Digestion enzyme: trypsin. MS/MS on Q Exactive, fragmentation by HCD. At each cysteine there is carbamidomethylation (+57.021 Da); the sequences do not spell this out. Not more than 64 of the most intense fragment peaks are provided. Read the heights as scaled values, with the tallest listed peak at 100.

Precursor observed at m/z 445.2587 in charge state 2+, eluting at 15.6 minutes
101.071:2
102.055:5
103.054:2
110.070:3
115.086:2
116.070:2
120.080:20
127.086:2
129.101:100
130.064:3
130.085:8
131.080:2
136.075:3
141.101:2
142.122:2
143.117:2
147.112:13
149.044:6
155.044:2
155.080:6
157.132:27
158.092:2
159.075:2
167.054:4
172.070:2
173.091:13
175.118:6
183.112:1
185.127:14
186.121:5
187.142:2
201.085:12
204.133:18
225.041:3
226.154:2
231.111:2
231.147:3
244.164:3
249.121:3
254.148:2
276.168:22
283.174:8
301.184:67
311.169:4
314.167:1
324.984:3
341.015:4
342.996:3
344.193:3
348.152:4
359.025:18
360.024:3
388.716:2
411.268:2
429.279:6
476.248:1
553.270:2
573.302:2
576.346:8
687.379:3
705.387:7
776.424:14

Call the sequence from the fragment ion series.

The precursor appears at m/z 445.2587 with charge 2+; its neutral mass is 888.503 Da.

y series, C-terminal residue first, counted from water plus a proton (19.018):
y1 147.112: +128.094 = K
y2 204.133: +57.021 = G
y3 301.184: +97.051 = P
y4 429.279: +128.095 = K
y5 576.346: +147.067 = F
y6 705.387: +129.041 = E
y7 776.424: +71.037 = A
Last y -> MH+ (whole peptide): 113.09 = L/I

b series (read from the N-terminus; start 1.007, a proton):
b2 185.127: +184.120 = possibly A + L/I
b3 314.167: +129.040 = E

Calculated mass 888.507 Da; matched peptide IAEFKPGK. The ladders do not distinguish L from I.

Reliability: 99%
Labelled peaks:
147.112: y1
204.133: y2
301.184: y3
429.279: y4
576.346: y5
705.387: y6
776.424: y7
388.716: y7++
185.127: b2
314.167: b3
129.101: y1-H2O
130.085: y1-NH3
186.121: y2-H2O
283.174: y3-H2O
411.268: y4-H2O
687.379: y6-H2O
344.193: y6-H2O++
157.132: a2
127.086: internal-PG-CO
155.080: internal-PG
173.091: internal-AE-CO
201.085: internal-AE
226.154: internal-KP
276.168: internal-FK
348.152: internal-AEF
476.248: internal-AEFK
102.055: immonium E
120.080: immonium F